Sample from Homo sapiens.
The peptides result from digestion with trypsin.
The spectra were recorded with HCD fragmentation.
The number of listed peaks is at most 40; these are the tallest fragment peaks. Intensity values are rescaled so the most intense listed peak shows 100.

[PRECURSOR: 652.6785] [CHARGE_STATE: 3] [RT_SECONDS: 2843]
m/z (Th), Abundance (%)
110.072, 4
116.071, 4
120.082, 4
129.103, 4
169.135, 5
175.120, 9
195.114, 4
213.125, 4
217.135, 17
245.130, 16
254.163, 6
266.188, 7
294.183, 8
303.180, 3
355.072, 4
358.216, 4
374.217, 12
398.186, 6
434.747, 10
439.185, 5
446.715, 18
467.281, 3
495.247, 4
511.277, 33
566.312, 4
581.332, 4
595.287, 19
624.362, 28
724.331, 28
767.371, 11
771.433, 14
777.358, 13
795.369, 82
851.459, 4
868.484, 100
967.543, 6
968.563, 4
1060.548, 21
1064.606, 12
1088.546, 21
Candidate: RPPEN(+0.98)EAPPVPFLHAQR - almost certain
PTMs: deamidation on N5
Chemical formula: C88H134N26O25
Mass error: +6.3 ppm
Backbone bonds with an ion: 12 of 16
Organism: Homo sapiens
Observed mass: 1955.014 Da
Order not fixed by the main ion series: R1-P2, P3-N5, P9-V10
Fragment annotation:
- 175.120: y1
- 303.180: y2
- 374.217: y3
- 511.277: y4
- 624.362: y5
- 771.433: y6
- 868.484: y7
- 434.747: y7++
- 1064.606: y9
- 581.332: y10++
- 254.163: b2
- 595.287: b5
- 724.331: b6
- 795.369: b7
- 398.186: b7++
- 446.715: b8++
- 1088.546: b10
- 851.459: y7-NH3
- 777.358: b7-H2O
- 767.371: a7
- 1060.548: a10
- 195.114: internal-PP
- 217.135: internal-PF-CO
- 245.130: internal-PF
- 294.183: internal-PPV
- 358.216: internal-PFL
- 439.185: internal-PPEN(+0.98)
- 566.312: internal-PFLHA
- 110.072: immonium H
- 120.082: immonium F